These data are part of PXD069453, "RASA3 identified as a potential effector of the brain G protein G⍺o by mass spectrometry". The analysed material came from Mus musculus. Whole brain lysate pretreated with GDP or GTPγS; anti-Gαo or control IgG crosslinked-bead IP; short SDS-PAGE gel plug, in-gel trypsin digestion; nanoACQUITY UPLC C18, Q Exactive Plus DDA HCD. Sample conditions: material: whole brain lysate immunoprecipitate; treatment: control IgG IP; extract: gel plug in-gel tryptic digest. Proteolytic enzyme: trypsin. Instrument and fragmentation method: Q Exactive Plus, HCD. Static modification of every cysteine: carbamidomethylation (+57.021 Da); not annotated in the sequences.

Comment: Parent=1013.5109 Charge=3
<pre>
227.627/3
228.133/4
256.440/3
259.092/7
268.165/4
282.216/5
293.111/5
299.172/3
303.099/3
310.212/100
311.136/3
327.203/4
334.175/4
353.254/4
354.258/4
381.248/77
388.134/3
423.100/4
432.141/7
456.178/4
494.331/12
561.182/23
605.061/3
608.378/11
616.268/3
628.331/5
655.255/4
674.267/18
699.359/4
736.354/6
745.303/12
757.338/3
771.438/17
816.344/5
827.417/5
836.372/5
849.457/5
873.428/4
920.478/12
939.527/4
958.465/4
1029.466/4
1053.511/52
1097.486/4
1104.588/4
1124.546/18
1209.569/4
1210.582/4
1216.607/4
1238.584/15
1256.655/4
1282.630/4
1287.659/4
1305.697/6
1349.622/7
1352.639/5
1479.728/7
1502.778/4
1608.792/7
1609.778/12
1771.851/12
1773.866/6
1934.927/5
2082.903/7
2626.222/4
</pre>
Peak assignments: LN internal (228.133) | a3 (282.216) | YE internal (293.111) | ALN internal (299.172) | b3 (310.212) | FY internal (311.136) | SVF internal (334.175) | a4 (353.254) | b4 (381.248) | YYE internal (456.178) | b5 (494.331) | b6 (608.378) | y5 (628.331) | y6 (699.359) | b7 (771.438) | y7 (827.417) | b9-H2O (939.527) | y9 (1053.511) | b10 (1104.588) | y10 (1124.546) | y11 (1238.584) | y12-NH3 (1349.622) | y13 (1479.728) | y14 (1608.792) | y15 (1771.851) | y16 (1934.927)
Call: [+26.0157]-LGLALNYSVFYYEIQNAPEQACHLAK
Assignment confidence: strong, 90%
Monoisotopic mass: 3037.5008 Da; Precursor error: +3.3 ppm; Matched intensity: 64%; Backbone bonds with an ion: 15 of 25; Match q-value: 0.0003; Protein match: 14-3-3 protein gamma (Ywhag, P61982); Neutral mass: 3037.511 Da; Order not shown by the fragments: L1-L3, S8-F10, I14-Q15, P18-E19, C22-K26